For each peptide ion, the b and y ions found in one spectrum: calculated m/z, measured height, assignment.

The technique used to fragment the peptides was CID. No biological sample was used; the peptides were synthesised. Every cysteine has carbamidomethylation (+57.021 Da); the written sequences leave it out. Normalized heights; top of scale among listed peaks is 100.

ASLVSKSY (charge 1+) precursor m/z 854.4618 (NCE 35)
272.16 | 7 b3;
371.23 | 23 b4;
397.21 | 14 y3;
458.26 | 24 b5;
484.24 | 28 y4;
583.31 | 9 y5;
586.36 | 35 b6;
673.39 | 100 b7;
696.39 | 6 y6;
783.42 | 2 y7

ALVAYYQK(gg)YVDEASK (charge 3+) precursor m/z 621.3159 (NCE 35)
185.13 | 2 b2;
284.20 | 3 b3;
355.23 | 2 b4;
406.20 | 1 y7 2+;
434.22 | 1 y4;
518.30 | 3 b5;
526.28 | 3 b8 2+;
527.26 | 5 y8 2+;
549.25 | 4 y5;
591.29 | 1 y9 2+;
607.81 | 2 b9 2+;
648.32 | 5 y6;
657.35 | 1 b10 2+;
672.83 | 9 y10 2+;
681.36 | 1 b6;
754.36 | 21 y11 2+;
789.88 | 51 y12 2+;
809.42 | 7 b7;
811.38 | 5 y7;
839.41 | 100 y13 2+

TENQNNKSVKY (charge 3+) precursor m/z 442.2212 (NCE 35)
182.08 | 5 y1;
231.10 | 22 b2;
310.18 | 3 y2;
369.71 | 2 y6 2+;
409.24 | 2 y3;
415.19 | 2 b7 2+;
426.73 | 7 y7 2+;
490.76 | 3 y8 2+;
496.28 | 5 y4;
547.78 | 100 y9 2+;
612.30 | 21 y10 2+;
1015.48 | 2 b9

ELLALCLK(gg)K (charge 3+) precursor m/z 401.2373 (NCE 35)
147.11 | 2 y1;
243.13 | 2 b2;
251.67 | 2 y3 2+;
331.69 | 88 y4 2+;
356.22 | 1 b3;
388.23 | 100 y5 2+;
389.25 | 50 y2;
423.75 | 72 y6 2+;
480.29 | 38 y7 2+;
502.33 | 4 y3;
662.37 | 3 y4

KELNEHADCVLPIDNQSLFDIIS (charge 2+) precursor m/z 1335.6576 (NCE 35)
614.31 | 1 b5;
655.31 | 2 b11 2+;
751.37 | 5 b6;
822.41 | 4 b7;
922.49 | 1 y8;
937.44 | 12 b8;
938.95 | 6 b16 2+;
982.46 | 3 b17 2+;
1029.00 | 2 y18 2+;
1036.53 | 3 y9;
1039.00 | 5 b18 2+;
1097.47 | 4 b9;
1112.54 | 16 b19 2+;
1170.05 | 41 b20 2+;
1196.54 | 21 b10;
1226.59 | 59 b21 2+;
1264.64 | 1 y11;
1271.61 | 1 y22 2+;
1283.14 | 100 b22 2+;
1309.62 | 81 b11;
1361.69 | 15 y12;
1406.67 | 1 b12;
1474.78 | 8 y13;
1519.76 | 11 b13;
1634.78 | 20 b14;
1733.88 | 2 y15;
1748.83 | 3 b15;
1876.89 | 4 b16;
1963.92 | 1 b17

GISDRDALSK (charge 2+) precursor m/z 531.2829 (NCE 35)
171.11 | 2 b2;
234.14 | 41 y2;
258.14 | 6 b3;
265.14 | 1 b5 2+;
345.20 | 8 y6 2+;
347.23 | 9 y3;
358.17 | 2 b7 2+;
373.17 | 10 b4;
402.71 | 3 y7 2+;
414.71 | 4 b8 2+;
418.27 | 71 y4;
446.23 | 9 y8 2+;
458.23 | 14 b9 2+;
502.77 | 18 y9 2+;
644.30 | 83 b6;
689.39 | 23 y6;
715.34 | 30 b7;
804.42 | 9 y7;
828.42 | 100 b8;
915.45 | 51 b9

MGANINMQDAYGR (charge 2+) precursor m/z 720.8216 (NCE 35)
232.14 | 8 y2;
260.11 | 3 b3;
374.15 | 6 b4;
395.20 | 15 y3;
466.24 | 16 y4;
487.23 | 17 b5;
581.27 | 21 y5;
591.27 | 4 y10 2+;
601.28 | 6 b6;
626.79 | 7 y11 2+;
655.30 | 4 y12 2+;
709.33 | 27 y6;
732.32 | 5 b7;
840.37 | 27 y7;
860.38 | 5 b8;
954.41 | 100 y8;
975.40 | 8 b9;
1046.44 | 6 b10;
1067.49 | 14 y9;
1181.54 | 9 y10;
1209.50 | 8 b11;
1266.52 | 1 b12;
1309.60 | 2 y12

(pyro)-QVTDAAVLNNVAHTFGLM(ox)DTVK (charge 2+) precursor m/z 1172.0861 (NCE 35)
347.23 | 9 y3;
427.18 | 36 b4;
462.26 | 7 y4;
498.22 | 72 b5;
569.26 | 100 b6;
609.29 | 12 y5;
618.31 | 3 y11 2+;
658.83 | 7 b13 2+;
667.84 | 6 y12 2+;
668.33 | 50 b7;
709.36 | 6 b14 2+;
722.38 | 5 y6;
724.86 | 4 y13 2+;
779.40 | 29 y7;
781.41 | 19 b8;
782.89 | 11 b15 2+;
811.40 | 6 b16 2+;
838.43 | 29 y15 2+;
867.94 | 6 b17 2+;
887.96 | 21 y16 2+;
895.45 | 8 b9;
923.48 | 20 y17 2+;
926.47 | 53 y8;
941.46 | 6 b18 2+;
959.00 | 86 y18 2+;
998.98 | 6 b19 2+;
1009.49 | 29 b10;
1016.51 | 16 y19 2+;
1027.51 | 57 y9;
1049.50 | 12 b20 2+;
1067.04 | 9 y20 2+;
1099.03 | 16 b21 2+;
1108.56 | 66 b11;
1116.57 | 17 y21 2+;
1179.60 | 3 b12;
1235.61 | 75 y11;
1316.66 | 34 b13;
1334.68 | 20 y12;
1417.71 | 31 b14;
1448.72 | 32 y13;
1562.76 | 43 y14;
1564.78 | 33 b15;
1621.80 | 12 b16;
1675.85 | 48 y15;
1734.88 | 26 b17;
1774.92 | 8 y16;
1845.95 | 3 y17;
1881.92 | 6 b18;
1916.99 | 1 y18;
1996.94 | 15 b19